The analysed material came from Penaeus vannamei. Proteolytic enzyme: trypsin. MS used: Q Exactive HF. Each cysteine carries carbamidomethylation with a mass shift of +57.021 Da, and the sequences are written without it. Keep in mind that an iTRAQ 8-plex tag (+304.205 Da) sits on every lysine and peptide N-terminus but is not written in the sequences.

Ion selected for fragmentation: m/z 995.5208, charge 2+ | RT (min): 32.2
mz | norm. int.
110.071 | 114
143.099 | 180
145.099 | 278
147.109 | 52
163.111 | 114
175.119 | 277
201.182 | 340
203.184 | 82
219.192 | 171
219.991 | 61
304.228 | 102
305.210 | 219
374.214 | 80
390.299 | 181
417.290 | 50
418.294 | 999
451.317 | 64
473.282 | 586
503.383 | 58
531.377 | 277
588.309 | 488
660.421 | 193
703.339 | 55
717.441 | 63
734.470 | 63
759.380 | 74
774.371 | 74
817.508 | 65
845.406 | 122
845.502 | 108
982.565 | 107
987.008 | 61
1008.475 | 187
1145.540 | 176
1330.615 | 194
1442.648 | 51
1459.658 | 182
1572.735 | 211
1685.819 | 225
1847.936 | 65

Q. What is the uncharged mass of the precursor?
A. Taking the proton mass 1.00728 off the m/z and then multiplying by 2 gives 1989.027 Da.

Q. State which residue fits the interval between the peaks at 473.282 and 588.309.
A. The gap amounts to 115.027; the matching residue is aspartate (D) at residue mass 115.027.

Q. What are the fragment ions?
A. 175.119 [y1 +R] | 374.214 [y3 +AQ] | 473.282 [y4 +V] | 588.309 [y5 +D] | 703.339 [y6 +D] | 774.371 [y7 +A] | 845.406 [y8 +A] | 1008.475 [y9 +Y] | 1145.540 [y10 +H] | 1330.615 [y12 +GQ] | 1459.658 [y13 +E] | 1572.735 [y14 +I] | 418.294 [b1 +L] | 531.377 [b2 +I] | 660.421 [b3 +E] | 717.441 [b4 +G] | 845.502 [b5 +Q] | 982.565 [b6 +H] | 759.380 [b11++] | 1442.648 [y13-NH3] | 390.299 [a1] | 503.383 [a2] | 817.508 [a5] | 987.008 [p-NH3++] | 110.071 [imm(H)] | 305.210 [cleaved tag]

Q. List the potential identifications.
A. LIEGQHYAADDVAQR (prob. 0.99)

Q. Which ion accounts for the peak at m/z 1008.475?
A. At m/z 1008.475: y9, corresponding to the last 9 residues (YAADDVAQR), charge 1+.